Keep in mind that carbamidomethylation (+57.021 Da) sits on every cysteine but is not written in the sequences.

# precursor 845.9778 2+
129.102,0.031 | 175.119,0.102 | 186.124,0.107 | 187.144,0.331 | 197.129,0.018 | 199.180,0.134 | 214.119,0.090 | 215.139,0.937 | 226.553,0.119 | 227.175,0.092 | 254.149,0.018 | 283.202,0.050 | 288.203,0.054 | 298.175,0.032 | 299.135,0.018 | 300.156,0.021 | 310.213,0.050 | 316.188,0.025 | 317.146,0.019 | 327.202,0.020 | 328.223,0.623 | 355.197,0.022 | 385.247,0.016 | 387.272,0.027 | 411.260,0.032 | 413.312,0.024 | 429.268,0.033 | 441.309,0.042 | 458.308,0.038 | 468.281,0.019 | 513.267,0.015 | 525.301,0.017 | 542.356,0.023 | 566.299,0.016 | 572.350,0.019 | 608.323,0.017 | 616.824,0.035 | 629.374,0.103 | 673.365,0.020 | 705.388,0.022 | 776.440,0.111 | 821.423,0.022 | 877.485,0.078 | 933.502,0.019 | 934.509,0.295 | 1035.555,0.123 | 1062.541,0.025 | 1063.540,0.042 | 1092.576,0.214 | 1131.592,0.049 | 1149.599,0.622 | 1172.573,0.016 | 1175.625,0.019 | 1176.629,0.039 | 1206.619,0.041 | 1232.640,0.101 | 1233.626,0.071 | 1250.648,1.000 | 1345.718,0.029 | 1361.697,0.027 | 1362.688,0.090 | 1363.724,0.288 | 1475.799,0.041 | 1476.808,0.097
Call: TLLITGGTGTFGNAVLR
Assignment confidence: near certain, 99%
Modified residues: none; Formula: C75H127N21O23; Calculated mass: 1689.9414 Da; Mass error: -0.2 ppm; Share of listed intensity explained: 83%; Bonds covered: 15 of 16; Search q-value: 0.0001; Source protein: UDP-glucose 4-epimerase (Ferpe_0104, H9U9S3); Protein positions: 8-24; Taxon: Fervidobacterium pennivorans; Order not shown by the fragments: T1-L2
Identified fragments:
129.102,0.031 [?] | 175.119,0.102 [y1] | 186.124,0.107 [?] | 187.144,0.331 [a2] | 197.129,0.018 [b2-H2O] | 199.180,0.134 [int(LL-CO)] | 214.119,0.090 [?] | 215.139,0.937 [b2] | 226.553,0.119 [?] | 227.175,0.092 [int(LL)] | 254.149,0.018 [?] | 283.202,0.050 [?] | 288.203,0.054 [y2] | 298.175,0.032 [?] | 299.135,0.018 [?] | 300.156,0.021 [?] | 310.213,0.050 [b3-H2O] | 316.188,0.025 [?] | 317.146,0.019 [int(TGGT)] | 327.202,0.020 [?] | 328.223,0.623 [b3] | 355.197,0.022 [?] | 385.247,0.016 [int(LITG)] | 387.272,0.027 [y3] | 411.260,0.032 [?] | 413.312,0.024 [a4] | 429.268,0.033 [?] | 441.309,0.042 [b4] | 458.308,0.038 [y4] | 468.281,0.019 [?] | 513.267,0.015 [?] | 525.301,0.017 [?] | 542.356,0.023 [b5] | 566.299,0.016 [y12-H2O^2+] | 572.350,0.019 [y5] | 608.323,0.017 [?] | 616.824,0.035 [y13-H2O^2+] | 629.374,0.103 [y6] | 673.365,0.020 [y14-H2O^2+] | 705.388,0.022 [?] | 776.440,0.111 [y7] | 821.423,0.022 [?] | 877.485,0.078 [y8] | 933.502,0.019 [?] | 934.509,0.295 [y9] | 1035.555,0.123 [y10] | 1062.541,0.025 [?] | 1063.540,0.042 [?] | 1092.576,0.214 [y11] | 1131.592,0.049 [y12-H2O] | 1149.599,0.622 [y12] | 1172.573,0.016 [?] | 1175.625,0.019 [?] | 1176.629,0.039 [?] | 1206.619,0.041 [?] | 1232.640,0.101 [y13-H2O] | 1233.626,0.071 [?] | 1250.648,1.000 [y13] | 1345.718,0.029 [y14-H2O] | 1361.697,0.027 [?] | 1362.688,0.090 [?] | 1363.724,0.288 [y14] | 1475.799,0.041 [?] | 1476.808,0.097 [y15]
Probable second peptide in the scan: NVIGELELDQTLTSR, 2+, precursor 844.45. Ions: b2 214.119, b3 327.202, b5 513.267, y6 705.388, y8 933.502, y9 1062.541, y10 1175.625, y12 1361.697

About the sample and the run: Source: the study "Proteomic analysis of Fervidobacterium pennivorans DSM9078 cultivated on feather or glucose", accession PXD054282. The sample was prepared from Fervidobacterium pennivorans DSM 9078. Sample details: strain: DSM 9078; genome: CP003260. Peptides were produced with trypsin as the protease. Acquisition was done on Orbitrap Exploris 480.